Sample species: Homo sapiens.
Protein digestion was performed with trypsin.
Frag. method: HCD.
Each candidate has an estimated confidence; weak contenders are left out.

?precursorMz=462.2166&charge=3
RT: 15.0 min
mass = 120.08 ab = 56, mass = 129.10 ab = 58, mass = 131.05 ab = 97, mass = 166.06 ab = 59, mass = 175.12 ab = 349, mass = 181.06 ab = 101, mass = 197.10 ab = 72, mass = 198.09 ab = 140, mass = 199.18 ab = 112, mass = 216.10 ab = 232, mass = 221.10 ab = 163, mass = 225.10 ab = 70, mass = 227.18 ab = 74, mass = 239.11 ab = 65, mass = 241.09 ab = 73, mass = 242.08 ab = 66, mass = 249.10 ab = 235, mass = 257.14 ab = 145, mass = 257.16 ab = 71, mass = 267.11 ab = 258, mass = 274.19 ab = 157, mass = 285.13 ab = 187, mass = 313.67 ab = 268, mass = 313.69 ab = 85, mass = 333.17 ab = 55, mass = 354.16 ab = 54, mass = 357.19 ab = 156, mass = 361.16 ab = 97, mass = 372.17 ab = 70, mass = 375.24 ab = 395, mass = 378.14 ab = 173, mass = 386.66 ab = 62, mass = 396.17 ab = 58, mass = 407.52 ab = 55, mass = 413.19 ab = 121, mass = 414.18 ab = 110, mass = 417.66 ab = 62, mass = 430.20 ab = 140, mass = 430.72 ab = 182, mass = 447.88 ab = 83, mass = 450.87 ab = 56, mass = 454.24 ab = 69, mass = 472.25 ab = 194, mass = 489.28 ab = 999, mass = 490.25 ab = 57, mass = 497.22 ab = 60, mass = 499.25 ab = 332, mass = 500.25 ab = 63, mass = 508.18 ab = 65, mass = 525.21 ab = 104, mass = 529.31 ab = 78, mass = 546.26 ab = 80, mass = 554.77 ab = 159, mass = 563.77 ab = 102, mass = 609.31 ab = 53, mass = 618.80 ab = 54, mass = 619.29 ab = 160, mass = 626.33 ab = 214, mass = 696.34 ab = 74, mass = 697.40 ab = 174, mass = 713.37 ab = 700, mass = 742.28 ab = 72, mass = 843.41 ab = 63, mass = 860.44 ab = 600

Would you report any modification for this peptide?
Yes. Reportable: carbamylation on the N-terminus.

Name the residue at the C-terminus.
R, that is, arginine.

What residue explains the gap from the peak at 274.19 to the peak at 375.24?
Difference 101.05, in line with threonine (T) (residue mass 101.05).

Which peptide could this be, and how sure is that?
[+43.0058]-SQEHFSHNTVR
Certainty: 0.99

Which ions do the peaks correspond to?
  120.08 immonium F
  131.05 b1
  175.12 y1
  197.10 SH-CO internal
  198.09 NT-H2O internal
  216.10 NT internal
  225.10 SH internal
  239.11 EH-CO internal
  241.09 b2-H2O
  242.08 b2-NH3
  249.10 EH-H2O internal
  257.14 HF-CO internal
  257.16 y2-NH3
  267.11 EH internal
  274.19 y2
  285.13 HF internal
  313.67 y5++
  333.17 y8+++
  354.16 HFS-H2O internal
  357.19 y6++
  372.17 HFS internal
  375.24 y3
  396.17 EHF-H2O internal
  414.18 EHF internal
  430.72 y7++
  472.25 y4-NH3
  489.28 y4
  490.25 y8-H2O++
  499.25 y8++
  508.18 b4-NH3
  525.21 b4
  554.77 y9-H2O++
  563.77 y9++
  609.31 y5-NH3
  618.80 y10-H2O++
  619.29 y10-NH3++
  696.34 y6-NH3
  713.37 y6
  742.28 b6-NH3
  843.41 y7-NH3
  860.44 y7